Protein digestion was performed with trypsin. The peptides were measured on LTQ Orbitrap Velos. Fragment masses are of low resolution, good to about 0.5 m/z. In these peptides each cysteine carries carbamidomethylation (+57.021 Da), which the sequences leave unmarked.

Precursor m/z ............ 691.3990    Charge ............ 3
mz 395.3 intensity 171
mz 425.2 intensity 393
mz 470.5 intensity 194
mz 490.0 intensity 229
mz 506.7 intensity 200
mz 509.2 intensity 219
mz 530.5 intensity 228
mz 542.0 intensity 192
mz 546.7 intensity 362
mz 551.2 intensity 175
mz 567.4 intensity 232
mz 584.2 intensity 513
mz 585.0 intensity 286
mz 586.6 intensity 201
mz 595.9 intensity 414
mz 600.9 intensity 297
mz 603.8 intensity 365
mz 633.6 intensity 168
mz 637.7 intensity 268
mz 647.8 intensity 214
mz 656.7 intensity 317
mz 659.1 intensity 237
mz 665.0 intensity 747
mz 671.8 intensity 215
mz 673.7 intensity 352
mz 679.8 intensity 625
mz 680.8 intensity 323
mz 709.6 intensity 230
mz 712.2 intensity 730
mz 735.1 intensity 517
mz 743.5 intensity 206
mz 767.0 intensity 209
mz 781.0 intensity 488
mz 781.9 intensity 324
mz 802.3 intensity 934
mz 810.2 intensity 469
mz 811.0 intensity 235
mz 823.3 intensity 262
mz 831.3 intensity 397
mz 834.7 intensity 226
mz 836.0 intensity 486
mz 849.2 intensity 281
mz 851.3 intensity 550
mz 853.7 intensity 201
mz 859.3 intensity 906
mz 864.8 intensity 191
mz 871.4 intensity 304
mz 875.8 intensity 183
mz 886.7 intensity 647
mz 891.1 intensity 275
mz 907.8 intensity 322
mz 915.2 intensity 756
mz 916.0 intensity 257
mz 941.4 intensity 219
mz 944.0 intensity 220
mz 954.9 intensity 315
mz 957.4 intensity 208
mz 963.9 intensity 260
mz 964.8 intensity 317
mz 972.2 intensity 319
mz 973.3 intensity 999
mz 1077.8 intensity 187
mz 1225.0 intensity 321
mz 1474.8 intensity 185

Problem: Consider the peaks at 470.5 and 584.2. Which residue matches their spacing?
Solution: Between the peaks lies a gap of 113.7, matching asparagine (N), for which the residue mass is 114.0.

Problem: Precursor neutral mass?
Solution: 2071.175 Da [(m/z − 1.00728) × 3].

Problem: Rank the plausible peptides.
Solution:
  KNLGVIQELVEHGANPLLK [very likely]

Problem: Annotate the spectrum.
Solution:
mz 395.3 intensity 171 b4-H2O
mz 425.2 intensity 393 y8++
mz 470.5 intensity 194 y4
mz 490.0 intensity 229 y9++
mz 506.7 intensity 200 ?
mz 509.2 intensity 219 ?
mz 530.5 intensity 228 y10-H2O++
mz 542.0 intensity 192 ?
mz 546.7 intensity 362 ?
mz 551.2 intensity 175 ?
mz 567.4 intensity 232 ?
mz 584.2 intensity 513 y5
mz 585.0 intensity 286 ?
mz 586.6 intensity 201 ?
mz 595.9 intensity 414 y11++
mz 600.9 intensity 297 ?
mz 603.8 intensity 365 ?
mz 633.6 intensity 168 ?
mz 637.7 intensity 268 ?
mz 647.8 intensity 214 ?
mz 656.7 intensity 317 ?
mz 659.1 intensity 237 ?
mz 665.0 intensity 747 ?
mz 671.8 intensity 215 b12-H2O++
mz 673.7 intensity 352 ?
mz 679.8 intensity 625 ?
mz 680.8 intensity 323 ?
mz 709.6 intensity 230 b13++
mz 712.2 intensity 730 y7
mz 735.1 intensity 517 ?
mz 743.5 intensity 206 ?
mz 767.0 intensity 209 ?
mz 781.0 intensity 488 y14++
mz 781.9 intensity 324 ?
mz 802.3 intensity 934 b15++
mz 810.2 intensity 469 ?
mz 811.0 intensity 235 ?
mz 823.3 intensity 262 ?
mz 831.3 intensity 397 ?
mz 834.7 intensity 226 ?
mz 836.0 intensity 486 ?
mz 849.2 intensity 281 ?
mz 851.3 intensity 550 ?
mz 853.7 intensity 201 ?
mz 859.3 intensity 906 y16++
mz 864.8 intensity 191 ?
mz 871.4 intensity 304 ?
mz 875.8 intensity 183 ?
mz 886.7 intensity 647 ?
mz 891.1 intensity 275 ?
mz 907.8 intensity 322 ?
mz 915.2 intensity 756 ?
mz 916.0 intensity 257 ?
mz 941.4 intensity 219 ?
mz 944.0 intensity 220 ?
mz 954.9 intensity 315 ?
mz 957.4 intensity 208 ?
mz 963.9 intensity 260 b18++ or y18-H2O++
mz 964.8 intensity 317 ?
mz 972.2 intensity 319 ?
mz 973.3 intensity 999 ?
mz 1077.8 intensity 187 y10
mz 1225.0 intensity 321 ?
mz 1474.8 intensity 185 ?

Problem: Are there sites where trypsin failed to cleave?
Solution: Uncut after K1; total 1.

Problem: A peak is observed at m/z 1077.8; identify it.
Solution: The ion y10 accounts for m/z 1077.8: the last 10 residues (VEHGANPLLK), charge 1+.

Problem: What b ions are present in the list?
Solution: b13 and b15.

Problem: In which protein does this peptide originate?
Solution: Ankyrin repeat domain-containing protein 16 (ANKRD16, Q6P6B7), residues 115 to 133.